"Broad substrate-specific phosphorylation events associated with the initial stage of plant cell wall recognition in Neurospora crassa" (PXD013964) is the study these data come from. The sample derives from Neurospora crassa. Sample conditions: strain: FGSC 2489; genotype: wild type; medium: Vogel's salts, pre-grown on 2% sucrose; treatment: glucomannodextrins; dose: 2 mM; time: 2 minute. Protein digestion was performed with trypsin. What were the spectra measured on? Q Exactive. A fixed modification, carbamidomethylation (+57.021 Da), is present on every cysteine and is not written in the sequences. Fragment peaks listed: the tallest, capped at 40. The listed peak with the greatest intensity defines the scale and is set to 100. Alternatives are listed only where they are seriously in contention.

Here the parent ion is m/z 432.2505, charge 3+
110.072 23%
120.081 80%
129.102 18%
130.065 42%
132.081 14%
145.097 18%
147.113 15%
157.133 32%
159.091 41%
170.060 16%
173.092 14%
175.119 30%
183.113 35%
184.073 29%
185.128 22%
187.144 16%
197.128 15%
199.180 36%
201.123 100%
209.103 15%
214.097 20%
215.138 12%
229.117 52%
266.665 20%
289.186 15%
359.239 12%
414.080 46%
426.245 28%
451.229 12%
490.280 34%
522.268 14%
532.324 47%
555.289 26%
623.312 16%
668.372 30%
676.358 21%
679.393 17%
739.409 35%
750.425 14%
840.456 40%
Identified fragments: y(1) 147.11, y(3) 289.19, y(3)(2+) 145.10, y(4) 426.25, y(5) 555.29, y(6) 668.37, y(7) 739.41, y(8) 840.46, b(2) 229.12, y(1)-H2O 129.10, a(2) 201.12, int. AIEH 451.23, imm H 110.07
Proposed peptides:
1. LDILTAIEHAAK (very high)
PTMs: none; Elemental formula: C58H99N15O18; Error: +0.3 ppm; Intensity explained: 37%; Cleavages seen: 8 of 11; Precursor neutral mass: 1293.730 Da